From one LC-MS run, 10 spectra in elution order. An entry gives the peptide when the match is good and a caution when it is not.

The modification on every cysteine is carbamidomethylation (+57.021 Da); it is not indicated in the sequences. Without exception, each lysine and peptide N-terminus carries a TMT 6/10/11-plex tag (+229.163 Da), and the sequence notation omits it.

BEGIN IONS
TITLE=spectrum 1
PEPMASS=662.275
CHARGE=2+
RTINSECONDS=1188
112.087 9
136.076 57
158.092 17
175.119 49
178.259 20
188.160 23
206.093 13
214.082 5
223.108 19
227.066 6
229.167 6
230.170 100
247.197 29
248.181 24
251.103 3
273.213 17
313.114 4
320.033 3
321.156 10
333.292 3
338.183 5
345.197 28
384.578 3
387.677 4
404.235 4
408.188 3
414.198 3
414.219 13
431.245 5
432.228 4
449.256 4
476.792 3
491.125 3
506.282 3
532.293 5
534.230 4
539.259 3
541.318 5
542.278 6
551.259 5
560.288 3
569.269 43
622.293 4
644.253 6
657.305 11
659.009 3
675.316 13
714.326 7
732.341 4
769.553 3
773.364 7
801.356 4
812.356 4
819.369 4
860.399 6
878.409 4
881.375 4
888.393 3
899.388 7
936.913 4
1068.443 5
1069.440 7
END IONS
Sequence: DS(ph)QDGSSYR - tentative, 40% / DSQDGS(ph)SYR - tentative, 40% / DSQDGSS(ph)YR - speculative, 15%
Annotated peaks under the best match: 230.17 (intact tag) | 136.08 (immonium Y) | 175.12 (y1+) | 569.27 (y5+) | 345.20 (b1+) | 158.09 (y1-NH3+) | 414.22 (b2-H3PO4+) | 657.31 (b4-H3PO4+) | 321.16 (y2-NH3+) | 112.09 (immonium R-NH3) | 714.33 (b5-H3PO4+) | 542.28 (b3-H3PO4+) | 338.18 (y2+) | 551.26 (y5-H2O+) | 801.36 (b6-H3PO4+) | 881.38 (y8-H3PO4+) | 812.36 (y7+) | 408.19 (y3-NH3+) | 888.39 (b7-H3PO4+)

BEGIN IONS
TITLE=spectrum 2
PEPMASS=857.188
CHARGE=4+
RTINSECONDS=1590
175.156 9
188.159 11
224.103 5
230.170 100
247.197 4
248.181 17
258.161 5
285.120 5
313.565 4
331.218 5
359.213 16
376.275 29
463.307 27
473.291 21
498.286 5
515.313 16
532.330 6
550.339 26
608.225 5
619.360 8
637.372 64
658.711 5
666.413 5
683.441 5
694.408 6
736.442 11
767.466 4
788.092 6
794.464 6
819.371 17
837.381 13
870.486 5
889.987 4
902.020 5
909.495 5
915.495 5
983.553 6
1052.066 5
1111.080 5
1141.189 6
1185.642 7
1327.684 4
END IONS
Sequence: ERPVQSLKTSRDTS(ph)PSS(ph)GSAVSSSK - speculative, 10% / ERPVQSLKTSRDTS(ph)PS(ph)SGSAVSSSK - speculative, 10% / ERPVQSLKTSRDTS(ph)PSSGS(ph)AVSSSK - speculative, 10% / ERPVQSLKTS(ph)RDTS(ph)PSSGSAVSSSK - speculative, 10%
Annotated peaks under the best match: 230.17 (intact tag) | 637.37 (y4+) | 376.28 (y1+) | 463.31 (y2+) | 550.34 (y3+) | 359.21 (b1+) | 515.31 (b2+) | 736.44 (y5+) | 619.36 (b12+++) | 694.41 (b4-NH3+) | 532.33 (y3-H2O+) | 498.29 (b2-NH3+) | 331.22 (a1+) | 909.50 (b6-NH3+) | 258.16 (b2++) | 1111.08 (b15++)

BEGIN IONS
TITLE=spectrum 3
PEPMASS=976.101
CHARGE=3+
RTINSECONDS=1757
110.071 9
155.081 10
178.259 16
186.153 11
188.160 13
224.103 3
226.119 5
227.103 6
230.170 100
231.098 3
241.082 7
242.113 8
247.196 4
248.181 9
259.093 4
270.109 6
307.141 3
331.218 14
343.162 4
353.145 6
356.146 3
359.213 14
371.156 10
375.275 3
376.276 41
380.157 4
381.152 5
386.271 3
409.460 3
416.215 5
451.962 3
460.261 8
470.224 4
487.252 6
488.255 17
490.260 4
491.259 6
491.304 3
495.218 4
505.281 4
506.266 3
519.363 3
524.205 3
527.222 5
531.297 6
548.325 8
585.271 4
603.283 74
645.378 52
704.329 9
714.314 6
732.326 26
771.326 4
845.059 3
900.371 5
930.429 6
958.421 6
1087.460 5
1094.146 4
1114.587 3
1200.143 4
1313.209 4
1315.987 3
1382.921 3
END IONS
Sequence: EEDEPEERSGDET(ph)PGSEVPGDK - fair, 80% / EEDEPEERS(ph)GDETPGSEVPGDK - speculative, 10% / EEDEPEERSGDETPGS(ph)EVPGDK - speculative, 10%
Annotated peaks under the best match: 230.17 (intact tag) | 603.28 (b3+) | 645.38 (y4+) | 376.28 (y1+) | 732.33 (b4+) | 488.26 (b2+) | 359.21 (b1+) | 331.22 (a1+) | 371.16 (int PGSE) | 155.08 (int PG) | 704.33 (a4+) | 548.33 (y3+) | 242.11 (int PGS) | 460.26 (a2+) | 241.08 (int EE-H2O) | 714.31 (b4-H2O+) | 531.30 (y3-NH3+) | 270.11 (int PGD) | 227.10 (int EP) | 930.43 (a6+) | 958.42 (b6+) | 1087.46 (b7+) | 470.22 (int PGSEV) | 585.27 (b3-H2O+) | 259.09 (int EE) | 1114.59 (y9+) | 224.10 (int PGS-H2O) | 356.15 (int EPE) | 231.10 (int EE-CO) | 491.30 (y2+)

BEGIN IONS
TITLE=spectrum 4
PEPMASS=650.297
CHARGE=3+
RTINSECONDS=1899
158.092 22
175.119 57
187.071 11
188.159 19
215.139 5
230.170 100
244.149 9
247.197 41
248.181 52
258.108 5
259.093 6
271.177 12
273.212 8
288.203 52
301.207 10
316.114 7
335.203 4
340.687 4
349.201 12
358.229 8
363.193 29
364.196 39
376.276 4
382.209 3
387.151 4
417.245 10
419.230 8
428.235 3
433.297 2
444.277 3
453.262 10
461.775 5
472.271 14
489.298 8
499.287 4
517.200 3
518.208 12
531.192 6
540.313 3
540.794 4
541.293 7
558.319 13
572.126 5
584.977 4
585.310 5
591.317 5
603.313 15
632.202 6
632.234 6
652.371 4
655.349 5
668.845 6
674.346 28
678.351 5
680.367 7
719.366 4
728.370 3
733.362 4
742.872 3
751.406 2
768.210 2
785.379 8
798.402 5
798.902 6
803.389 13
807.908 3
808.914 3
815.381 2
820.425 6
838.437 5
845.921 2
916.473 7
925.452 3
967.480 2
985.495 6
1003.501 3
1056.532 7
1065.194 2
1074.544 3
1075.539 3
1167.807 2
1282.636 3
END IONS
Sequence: AGNS(ph)RAS(ph)LEAGEELR - firm, 99%
Annotated peaks: 230.17 (intact tag) | 175.12 (y1+) | 288.20 (y2+) | 674.35 (y6+) | 158.09 (y1-NH3+) | 603.31 (y5+) | 472.27 (b3+) | 803.39 (y7+) | 271.18 (y2-NH3+) | 349.20 (b5-H3PO4++) | 301.21 (b1+) | 417.25 (y3+) | 358.23 (b2+) | 273.21 (a1+) | 785.38 (y7-H2O+) | 1056.53 (y10-H3PO4+) | 916.47 (y8+) | 541.29 (b4-H3PO4+) | 316.11 (int GEE) | 985.50 (y9-H3PO4+) | 258.11 (int EAG) | 387.15 (int EAGE) | 444.28 (a3+)

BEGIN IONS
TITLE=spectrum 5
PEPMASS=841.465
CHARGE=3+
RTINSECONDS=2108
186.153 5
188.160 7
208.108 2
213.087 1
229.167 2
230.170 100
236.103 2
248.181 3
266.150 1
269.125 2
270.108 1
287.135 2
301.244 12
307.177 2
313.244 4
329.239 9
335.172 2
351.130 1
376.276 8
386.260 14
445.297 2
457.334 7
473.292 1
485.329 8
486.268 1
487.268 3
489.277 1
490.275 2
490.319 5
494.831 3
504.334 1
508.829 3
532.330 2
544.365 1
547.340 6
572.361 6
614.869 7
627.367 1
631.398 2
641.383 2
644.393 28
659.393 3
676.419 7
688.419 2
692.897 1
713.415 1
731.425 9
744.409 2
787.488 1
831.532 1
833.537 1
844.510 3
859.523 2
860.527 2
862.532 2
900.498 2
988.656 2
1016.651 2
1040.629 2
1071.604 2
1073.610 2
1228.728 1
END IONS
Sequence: VGVSSKPDSS(ph)PVLSPGNK - fair, 80% / VGVSSKPDS(ph)SPVLSPGNK - speculative, 20%
Annotated peaks under the best match: 230.17 (intact tag) | 644.39 (y4+) | 386.26 (b2+) | 301.24 (a1+) | 731.43 (y5+) | 329.24 (b1+) | 376.28 (y1+) | 485.33 (b3+) | 457.33 (a3+) | 614.87 (b8++) | 572.36 (b4+) | 547.34 (y3+) | 490.32 (y2+) | 659.39 (b5+) | 844.51 (y6+) | 508.83 (b6++) | 631.40 (a5+) | 269.13 (int PGN) | 641.38 (b5-H2O+) | 445.30 (int SK) | 988.66 (a6+) | 532.33 (int SSK) | 1016.65 (b6+) | 1040.63 (y8+) | 627.37 (y4-NH3+) | 473.29 (y2-NH3+) | 692.90 (b10-H3PO4++) | 213.09 (int PD) | 544.37 (a4+) | 1228.73 (b8+) | 713.42 (y5-H2O+)

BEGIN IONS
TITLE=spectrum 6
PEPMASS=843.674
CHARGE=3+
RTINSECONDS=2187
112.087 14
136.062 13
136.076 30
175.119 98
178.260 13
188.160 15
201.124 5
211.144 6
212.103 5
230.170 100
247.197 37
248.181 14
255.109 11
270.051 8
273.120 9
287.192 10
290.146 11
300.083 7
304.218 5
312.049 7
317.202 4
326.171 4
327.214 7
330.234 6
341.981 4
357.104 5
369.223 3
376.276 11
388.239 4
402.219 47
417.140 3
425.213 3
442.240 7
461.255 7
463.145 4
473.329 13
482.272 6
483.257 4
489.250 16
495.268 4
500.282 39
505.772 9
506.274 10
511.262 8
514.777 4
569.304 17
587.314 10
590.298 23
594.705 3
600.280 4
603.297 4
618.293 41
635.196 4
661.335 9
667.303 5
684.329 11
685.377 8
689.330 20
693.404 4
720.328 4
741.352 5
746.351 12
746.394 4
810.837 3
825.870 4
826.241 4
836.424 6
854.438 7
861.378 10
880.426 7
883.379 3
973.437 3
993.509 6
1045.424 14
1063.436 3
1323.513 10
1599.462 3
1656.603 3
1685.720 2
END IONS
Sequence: GDSEAGDS(ph)DYDLGRDS(ph)PIDR - fair, 70% / GDSEAGDSDY(ph)DLGRDS(ph)PIDR - speculative, 30%
Annotated peaks under the best match: 230.17 (intact tag) | 175.12 (y1+) | 402.22 (b2+) | 618.29 (b4+) | 500.28 (y4+) | 136.08 (immonium Y) | 590.30 (a4+) | 689.33 (b5+) | 569.30 (y5-H3PO4+) | 489.25 (b3+) | 1045.42 (b9-H3PO4+) | 112.09 (immonium R-NH3) | 746.35 (b6+) | 290.15 (y2+) | 684.33 (y6-H3PO4+) | 506.27 (y9-H3PO4++ iso1) | 1323.51 (b11-H3PO4+) | 861.38 (b7+) | 287.19 (b1+) | 661.34 (a5+) | 273.12 (y2-NH3+) | 505.77 (y9-H3PO4++) | 461.26 (a3+) | 442.24 (int DLGR) | 327.21 (int LGR) | 211.14 (int PI) | 482.27 (y4-H2O+) | 326.17 (int PID) | 600.28 (b4-H2O+) | 483.26 (y4-NH3+)

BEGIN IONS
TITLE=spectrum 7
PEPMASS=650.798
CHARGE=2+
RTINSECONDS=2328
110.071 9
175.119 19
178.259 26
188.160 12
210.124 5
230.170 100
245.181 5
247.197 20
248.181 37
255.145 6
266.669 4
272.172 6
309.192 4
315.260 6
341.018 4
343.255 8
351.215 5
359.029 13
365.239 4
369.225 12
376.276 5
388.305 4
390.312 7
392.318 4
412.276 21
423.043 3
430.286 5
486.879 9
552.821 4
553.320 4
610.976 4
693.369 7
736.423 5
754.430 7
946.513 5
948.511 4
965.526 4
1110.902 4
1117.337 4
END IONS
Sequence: LS(ph)PS(ph)ASPPR - fair, 65% / LS(ph)PSAS(ph)PPR - speculative, 30%
Annotated peaks under the best match: 230.17 (intact tag) | 412.28 (b2-H3PO4+) | 175.12 (y1+) | 369.23 (y3+) | 343.26 (b1+) | 693.37 (y7-H3PO4+) | 255.15 (y2-NH3+) | 272.17 (y2+) | 315.26 (a1+) | 351.22 (y3-H2O+)

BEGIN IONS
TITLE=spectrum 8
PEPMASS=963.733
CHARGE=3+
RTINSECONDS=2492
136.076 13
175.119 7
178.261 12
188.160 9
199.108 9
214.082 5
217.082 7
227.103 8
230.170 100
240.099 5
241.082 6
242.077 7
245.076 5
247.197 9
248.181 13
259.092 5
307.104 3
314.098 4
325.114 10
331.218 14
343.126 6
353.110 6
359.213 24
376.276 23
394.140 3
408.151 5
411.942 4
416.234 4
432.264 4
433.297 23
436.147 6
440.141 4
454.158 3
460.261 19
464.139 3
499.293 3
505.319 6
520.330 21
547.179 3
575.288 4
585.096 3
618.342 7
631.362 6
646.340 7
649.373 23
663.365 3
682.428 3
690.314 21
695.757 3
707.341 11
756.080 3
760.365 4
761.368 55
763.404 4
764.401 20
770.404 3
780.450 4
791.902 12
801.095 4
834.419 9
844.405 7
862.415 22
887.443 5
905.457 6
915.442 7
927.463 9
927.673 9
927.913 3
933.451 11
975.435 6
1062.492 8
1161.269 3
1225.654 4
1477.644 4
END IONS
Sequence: ETWDTAEEDS(ph)GTDSEYDESGK - speculative, 35% / ETWDTAEEDSGTDS(ph)EYDESGK - speculative, 35% / ETWDTAEEDSGT(ph)DSEYDESGK - speculative, 25%
Annotated peaks under the best match: 230.17 (intact tag) | 761.37 (b4+) | 359.21 (b1+) | 433.30 (y2+) | 376.28 (y1+) | 649.37 (y4+) | 862.42 (b5+) | 520.33 (y3+) | 764.40 (y5+) | 460.26 (b2+) | 331.22 (a1+) | 136.08 (immonium Y) | 933.45 (b6+) | 834.42 (a5+) | 927.46 (y6+) | 1062.49 (b7+) | 618.34 (a3+) | 646.34 (b3+) | 844.41 (b5-H2O+) | 915.44 (b6-H2O+) | 217.08 (int DT) | 905.46 (a6+) | 631.36 (y4-H2O+) | 241.08 (int EE-H2O) | 245.08 (int ED) | 259.09 (int EE) | 432.26 (a2+)

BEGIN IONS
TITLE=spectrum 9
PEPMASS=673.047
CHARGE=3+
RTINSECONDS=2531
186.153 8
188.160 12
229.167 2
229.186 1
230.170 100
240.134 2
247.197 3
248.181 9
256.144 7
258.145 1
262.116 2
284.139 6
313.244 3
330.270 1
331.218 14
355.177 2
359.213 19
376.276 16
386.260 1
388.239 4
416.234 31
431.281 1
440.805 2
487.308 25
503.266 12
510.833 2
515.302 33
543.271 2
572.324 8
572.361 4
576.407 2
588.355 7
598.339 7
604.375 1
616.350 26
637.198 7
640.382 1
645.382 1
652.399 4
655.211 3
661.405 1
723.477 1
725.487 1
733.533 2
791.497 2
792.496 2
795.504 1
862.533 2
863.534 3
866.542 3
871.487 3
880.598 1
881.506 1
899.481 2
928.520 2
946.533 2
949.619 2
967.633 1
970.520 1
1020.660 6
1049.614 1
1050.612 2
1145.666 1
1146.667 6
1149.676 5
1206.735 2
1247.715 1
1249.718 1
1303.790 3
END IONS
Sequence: EGVTPWAS(ph)FKK - good, 90%
Annotated peaks: 230.17 (intact tag) | 515.30 (b3+) | 416.23 (b2+) | 616.35 (b4+) | 487.31 (a3+) | 359.21 (b1+) | 376.28 (y1+) | 331.22 (a1+) | 598.34 (b4-H2O+) | 588.36 (a4+) | 256.14 (int PW-CO) | 284.14 (int PW) | 1020.66 (y5-H3PO4+) | 388.24 (a2+) | 652.40 (y7-H3PO4++) | 1303.79 (y7-H3PO4+) | 871.49 (a6+) | 510.83 (y5-H3PO4++) | 733.53 (y2+) | 949.62 (y4-H3PO4+) | 899.48 (b6+) | 355.18 (int PWA) | 1206.74 (y6-H3PO4+) | 240.13 (int GVT-H2O) | 440.81 (y3++) | 970.52 (b7+) | 640.38 (precursor-H3PO4+++) | 258.15 (int GVT) | 880.60 (y3+)

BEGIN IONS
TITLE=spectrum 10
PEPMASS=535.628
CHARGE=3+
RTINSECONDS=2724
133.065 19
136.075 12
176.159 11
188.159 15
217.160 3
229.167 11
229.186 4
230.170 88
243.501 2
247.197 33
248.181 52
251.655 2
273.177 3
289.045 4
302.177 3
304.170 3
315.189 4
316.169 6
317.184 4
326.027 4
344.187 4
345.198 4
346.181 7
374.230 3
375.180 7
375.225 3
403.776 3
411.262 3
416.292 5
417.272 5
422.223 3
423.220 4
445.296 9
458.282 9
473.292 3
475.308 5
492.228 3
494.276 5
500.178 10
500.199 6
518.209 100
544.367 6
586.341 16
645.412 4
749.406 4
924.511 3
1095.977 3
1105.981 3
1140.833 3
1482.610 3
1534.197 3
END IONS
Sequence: DLQYITVS(ph)K - fair, 75% / DLQYIT(ph)VSK - speculative, 10%
Annotated peaks under the best match: 230.17 (intact tag) | 586.34 (b3+) | 136.08 (immonium Y) | 458.28 (b2+) | 445.30 (y2-H3PO4+) | 544.37 (y3-H3PO4+) | 749.41 (b4+) | 345.20 (b1+) | 645.41 (y4-H3PO4+)

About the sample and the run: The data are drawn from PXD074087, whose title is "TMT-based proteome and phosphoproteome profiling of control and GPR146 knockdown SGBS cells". The sample was sourced from Homo sapiens. The digestion used trypsin. Instrument used: Orbitrap Fusion Lumos. Fragmentation used: HCD.